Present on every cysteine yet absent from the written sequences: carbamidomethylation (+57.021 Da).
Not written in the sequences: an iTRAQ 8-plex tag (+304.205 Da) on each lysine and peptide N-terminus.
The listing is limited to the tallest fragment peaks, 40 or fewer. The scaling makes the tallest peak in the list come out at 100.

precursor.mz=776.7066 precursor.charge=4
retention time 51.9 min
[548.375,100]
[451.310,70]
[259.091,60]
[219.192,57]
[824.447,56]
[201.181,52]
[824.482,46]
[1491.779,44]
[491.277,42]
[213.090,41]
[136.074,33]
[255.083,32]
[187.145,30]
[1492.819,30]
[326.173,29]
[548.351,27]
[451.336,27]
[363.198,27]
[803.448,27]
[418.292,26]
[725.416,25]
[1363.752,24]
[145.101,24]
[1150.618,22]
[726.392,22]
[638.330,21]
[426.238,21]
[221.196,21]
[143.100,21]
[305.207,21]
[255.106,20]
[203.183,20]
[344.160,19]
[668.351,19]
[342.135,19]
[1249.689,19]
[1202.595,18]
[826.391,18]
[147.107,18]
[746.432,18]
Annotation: y1 = 451.310, y2 = 548.375, b2 = 491.277, b4++ = 363.198, b5 = 824.447, b8 = 1150.618, b9 = 1249.689, b10 = 1363.752, b11 = 1491.779, internal IPD = 326.173, internal VPTQ = 426.238
Sequence: DAPHVPTQVNQIPDLVTLSLLPK [good]
Modifications: only the fixed ones
Calculated monoisotopic mass: 3102.7902 Da
Precursor mass error: +2.3 ppm
Intensity explained: 36%
Bond coverage: 9 of 22
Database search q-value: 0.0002
Residues whose order the peaks leave open: D1-A2, P3-H4, P6-Q8, I12-L21

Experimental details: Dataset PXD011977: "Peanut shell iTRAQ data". The sample material stems from Arachis hypogaea. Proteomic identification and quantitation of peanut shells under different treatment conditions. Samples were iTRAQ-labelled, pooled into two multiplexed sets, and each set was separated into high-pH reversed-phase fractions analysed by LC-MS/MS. Sample conditions: run type: fraction series; material: shell; extract: high-pH reversed-phase peptide fraction; itraq channels: mixed treatment conditions. The protease used was trypsin. Run on TripleTOF 5600.